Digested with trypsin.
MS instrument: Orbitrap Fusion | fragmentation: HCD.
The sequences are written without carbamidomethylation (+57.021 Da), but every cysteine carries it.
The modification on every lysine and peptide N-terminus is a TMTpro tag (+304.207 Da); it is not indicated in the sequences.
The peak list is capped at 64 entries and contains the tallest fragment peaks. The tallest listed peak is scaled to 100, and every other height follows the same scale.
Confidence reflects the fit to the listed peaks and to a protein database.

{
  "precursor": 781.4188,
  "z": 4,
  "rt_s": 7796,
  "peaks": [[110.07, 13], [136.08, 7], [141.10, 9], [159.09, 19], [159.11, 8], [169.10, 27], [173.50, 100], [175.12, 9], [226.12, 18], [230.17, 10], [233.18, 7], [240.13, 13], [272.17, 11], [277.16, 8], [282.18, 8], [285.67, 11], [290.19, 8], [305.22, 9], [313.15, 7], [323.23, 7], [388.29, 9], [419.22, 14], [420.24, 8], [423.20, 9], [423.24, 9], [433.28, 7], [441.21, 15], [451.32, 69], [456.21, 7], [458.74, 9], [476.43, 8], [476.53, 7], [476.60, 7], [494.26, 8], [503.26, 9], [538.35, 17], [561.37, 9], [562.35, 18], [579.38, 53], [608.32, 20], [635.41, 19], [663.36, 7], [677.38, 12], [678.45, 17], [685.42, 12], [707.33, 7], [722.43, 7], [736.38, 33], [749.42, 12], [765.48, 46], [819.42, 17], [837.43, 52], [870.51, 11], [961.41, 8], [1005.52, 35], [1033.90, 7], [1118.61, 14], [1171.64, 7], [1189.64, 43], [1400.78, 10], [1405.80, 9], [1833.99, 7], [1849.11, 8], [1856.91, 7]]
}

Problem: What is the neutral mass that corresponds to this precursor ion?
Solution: 3121.646 Da. Working: subtract the proton mass 1.00728 from the m/z, then multiply by 4.

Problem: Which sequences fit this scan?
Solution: DSTQTPAIAPQSQPAATDSSVSVQK
ID confidence: confident

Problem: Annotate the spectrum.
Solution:
ion	m/z
y1	451.32
y2	579.38
b5	837.43
y4	765.48
b9	1189.64
b7	1005.52
b4	736.38
internal PA	169.10
b3	608.32
internal PQ	226.12
y2-NH3	562.35
b5-H2O	819.42
y3	678.45
internal PQSQ	441.21
b8	1118.61
internal PAA	240.13
tag ion	305.22
internal PA-CO	141.10
y2-H2O	561.37
b1	420.24
internal PAI	282.18
y2++	290.19
internal PAATD	456.21
b9-H2O	1171.64
internal PQS	313.15

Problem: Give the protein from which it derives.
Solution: Carnitine O-palmitoyltransferase 2, mitochondrial (Cpt2, P52825), residues 390 to 414.

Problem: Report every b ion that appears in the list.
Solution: b1, b3, b4, b5, b7, b8 and b9.

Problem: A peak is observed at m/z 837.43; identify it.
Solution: For m/z 837.43, the assignment is b5: the first 5 residues (DSTQT), charge 1+.

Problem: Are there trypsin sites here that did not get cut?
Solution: Zero missed sites.